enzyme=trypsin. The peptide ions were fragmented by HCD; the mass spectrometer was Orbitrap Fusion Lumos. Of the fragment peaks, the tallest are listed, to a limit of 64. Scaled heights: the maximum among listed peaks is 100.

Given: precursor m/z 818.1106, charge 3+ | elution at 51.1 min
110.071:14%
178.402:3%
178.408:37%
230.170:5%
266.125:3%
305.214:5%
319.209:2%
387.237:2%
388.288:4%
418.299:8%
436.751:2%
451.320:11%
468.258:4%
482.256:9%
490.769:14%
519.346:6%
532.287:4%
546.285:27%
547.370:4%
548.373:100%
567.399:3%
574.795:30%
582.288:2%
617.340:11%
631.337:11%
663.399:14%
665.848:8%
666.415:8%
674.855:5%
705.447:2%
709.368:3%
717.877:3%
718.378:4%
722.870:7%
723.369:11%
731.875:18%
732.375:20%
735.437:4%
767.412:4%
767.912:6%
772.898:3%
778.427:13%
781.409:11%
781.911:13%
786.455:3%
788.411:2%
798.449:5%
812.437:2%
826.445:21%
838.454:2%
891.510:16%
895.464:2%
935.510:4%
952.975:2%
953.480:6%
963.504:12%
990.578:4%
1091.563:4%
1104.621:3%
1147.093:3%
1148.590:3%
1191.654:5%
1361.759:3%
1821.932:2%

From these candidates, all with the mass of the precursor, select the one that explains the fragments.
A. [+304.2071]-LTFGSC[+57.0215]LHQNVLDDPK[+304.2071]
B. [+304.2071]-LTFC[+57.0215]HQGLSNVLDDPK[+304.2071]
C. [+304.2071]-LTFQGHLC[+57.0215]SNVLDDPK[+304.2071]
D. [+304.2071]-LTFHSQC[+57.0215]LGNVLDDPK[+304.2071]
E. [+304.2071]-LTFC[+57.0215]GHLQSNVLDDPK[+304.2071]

Result: B, [+304.2071]-LTFC[+57.0215]HQGLSNVLDDPK[+304.2071]. Matching b and y ions: 15 for A, 25 for B, 17 for C, 17 for D and 18 for E.

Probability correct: 99%
Ion assignments: {"110.071": "immonium H", "266.125": "internal HQ", "305.214": "cleaved tag", "418.299": "b1", "451.320": "y1", "482.256": "b5 2+", "519.346": "b2", "546.285": "b6 2+", "548.373": "y2", "574.795": "b7 2+", "631.337": "b8 2+", "663.399": "y3", "665.848": "b9-H2O 2+", "666.415": "b3", "674.855": "b9 2+", "722.870": "b10-H2O 2+", "723.369": "b10-H2O 2+ M+1", "731.875": "b10 2+", "732.375": "b10 2+ M+1", "772.898": "b11-NH3 2+", "778.427": "y4", "781.409": "b11 2+", "781.911": "b11 2+ M+1", "798.449": "a4", "812.437": "precursor-NH3 3+", "826.445": "b4", "891.510": "y5", "895.464": "b13 2+", "935.510": "a5", "952.975": "b14 2+", "963.504": "b5", "990.578": "y6", "1091.563": "b6", "1104.621": "y7", "1148.590": "b7", "1191.654": "y8", "1361.759": "y10"}